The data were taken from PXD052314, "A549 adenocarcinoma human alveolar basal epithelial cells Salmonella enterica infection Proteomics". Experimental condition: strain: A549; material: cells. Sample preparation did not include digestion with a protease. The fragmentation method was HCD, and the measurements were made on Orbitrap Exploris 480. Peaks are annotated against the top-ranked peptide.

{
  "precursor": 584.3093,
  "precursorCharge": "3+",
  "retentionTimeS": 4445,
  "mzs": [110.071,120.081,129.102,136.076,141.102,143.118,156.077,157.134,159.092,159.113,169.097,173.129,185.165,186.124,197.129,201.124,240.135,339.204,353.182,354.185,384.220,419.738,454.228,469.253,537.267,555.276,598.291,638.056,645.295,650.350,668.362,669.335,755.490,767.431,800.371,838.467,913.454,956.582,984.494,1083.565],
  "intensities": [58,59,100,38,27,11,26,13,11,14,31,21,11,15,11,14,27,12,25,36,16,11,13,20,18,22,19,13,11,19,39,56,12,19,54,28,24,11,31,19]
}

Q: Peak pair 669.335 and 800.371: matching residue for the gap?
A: The residue mass of methionine (M) is 131.040, which matches the gap of 131.036.

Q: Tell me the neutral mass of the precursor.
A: 1749.906 Da, i.e. (m/z − 1.00728) × 3.

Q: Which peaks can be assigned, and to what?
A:
mz,ion
156.08,y1 +H
469.25,y4 +GKQ
598.29,y5 +E
669.34,y6 +A
800.37,y7 +M
913.45,y8 +I
984.49,y9 +A
1083.57,y10 +V
169.10,b2 +PA
240.14,b3 +A
339.20,b4 +V
454.23,b5 +D
555.28,b6 +T
668.36,b7 +I
767.43,b8 +V
838.47,b9 +A
537.27,b6-H2O
650.35,b7-H2O
141.10,a2
186.12,internal GK
110.07,immonium H

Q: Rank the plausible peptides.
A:
  PAAVDTIVAIMAEGKQH: secure

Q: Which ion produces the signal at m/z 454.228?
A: m/z 454.228 is due to b5, that is, the first 5 residues (PAAVD), charge 1+.

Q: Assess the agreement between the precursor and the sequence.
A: theoretical_mz=584.3101; error=-1.3 ppm.

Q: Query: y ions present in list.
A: y1, y4, y5, y6, y7, y8, y9 and y10.

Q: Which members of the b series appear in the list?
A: b2, b3, b4, b5, b6, b7, b8 and b9.